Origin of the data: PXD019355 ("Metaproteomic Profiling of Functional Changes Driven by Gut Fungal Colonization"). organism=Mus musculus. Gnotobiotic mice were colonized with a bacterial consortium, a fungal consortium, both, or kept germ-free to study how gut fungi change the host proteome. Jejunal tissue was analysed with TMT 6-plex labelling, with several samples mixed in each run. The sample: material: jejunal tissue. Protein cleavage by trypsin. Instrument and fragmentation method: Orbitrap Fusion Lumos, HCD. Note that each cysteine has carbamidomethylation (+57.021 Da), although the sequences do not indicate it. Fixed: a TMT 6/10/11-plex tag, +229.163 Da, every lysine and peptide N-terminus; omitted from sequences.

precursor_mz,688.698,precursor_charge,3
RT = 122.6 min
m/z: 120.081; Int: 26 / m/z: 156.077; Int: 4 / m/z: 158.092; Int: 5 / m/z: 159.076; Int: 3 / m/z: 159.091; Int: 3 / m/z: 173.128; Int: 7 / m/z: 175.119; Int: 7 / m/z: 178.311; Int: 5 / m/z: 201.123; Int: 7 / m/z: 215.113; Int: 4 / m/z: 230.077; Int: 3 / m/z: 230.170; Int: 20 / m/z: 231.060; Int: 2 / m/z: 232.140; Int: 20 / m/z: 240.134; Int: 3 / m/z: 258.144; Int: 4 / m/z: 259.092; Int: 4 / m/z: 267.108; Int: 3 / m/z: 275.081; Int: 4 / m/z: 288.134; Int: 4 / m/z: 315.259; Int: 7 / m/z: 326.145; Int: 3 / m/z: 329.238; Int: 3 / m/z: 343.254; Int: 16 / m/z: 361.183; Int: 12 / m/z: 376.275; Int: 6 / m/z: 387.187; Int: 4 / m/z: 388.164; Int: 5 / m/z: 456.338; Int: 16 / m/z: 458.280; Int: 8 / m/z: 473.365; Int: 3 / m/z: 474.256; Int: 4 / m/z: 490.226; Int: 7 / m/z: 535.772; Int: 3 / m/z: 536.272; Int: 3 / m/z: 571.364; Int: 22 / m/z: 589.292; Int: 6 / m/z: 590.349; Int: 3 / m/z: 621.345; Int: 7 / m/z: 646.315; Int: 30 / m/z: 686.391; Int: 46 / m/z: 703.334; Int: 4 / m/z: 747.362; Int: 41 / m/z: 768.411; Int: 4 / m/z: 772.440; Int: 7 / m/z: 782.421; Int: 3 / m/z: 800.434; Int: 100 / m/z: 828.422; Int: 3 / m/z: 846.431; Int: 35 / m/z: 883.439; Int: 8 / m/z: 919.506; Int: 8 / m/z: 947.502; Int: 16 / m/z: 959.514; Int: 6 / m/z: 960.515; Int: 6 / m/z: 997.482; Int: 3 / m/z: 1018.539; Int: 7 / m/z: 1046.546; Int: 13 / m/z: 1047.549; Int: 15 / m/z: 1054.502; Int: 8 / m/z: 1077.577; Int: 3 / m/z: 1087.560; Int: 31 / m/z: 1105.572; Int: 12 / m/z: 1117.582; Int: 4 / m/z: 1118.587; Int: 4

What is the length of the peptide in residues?
It has 17 residues.

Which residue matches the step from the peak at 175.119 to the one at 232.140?
Spacing 57.021 -> glycine (G), residue mass 57.021.

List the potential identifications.
LLDDNFASIVTGVEEGR
Confidence: 99%

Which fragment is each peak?
120.081 imm(F), 158.092 y1-NH3, 159.076 int AS, 173.128 int SI-CO, 175.119 y1, 201.123 int SI, 215.113 y2-NH3, 230.077 int DN, 230.170 whole tag, 231.060 int DD, 232.140 y2, 240.134 int VTG-H2O, 258.144 int VTG, 259.092 int EE, 315.259 a1, 343.254 b1, 361.183 y3, 387.187 int TGVE, 456.338 b2, 490.226 y4, 571.364 b3, 589.292 y5, 646.315 y6, 686.391 b4, 747.362 y7, 772.440 a5, 782.421 b5-H2O, 800.434 b5, 828.422 y8-H2O, 846.431 y8, 919.506 a6, 947.502 b6, 959.514 y9, 960.515 y9 M+1, 1018.539 b7, 1046.546 y10, 1047.549 y10 M+1, 1077.577 a8, 1087.560 b8-H2O, 1105.572 b8, 1117.582 y11, 1118.587 y11 M+1

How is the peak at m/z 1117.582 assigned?
m/z 1117.582 is labelled y11, which refers to the last 11 residues (ASIVTGVEEGR), charge 1+.

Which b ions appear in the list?
b1, b2, b3, b4, b5, b6, b7 and b8.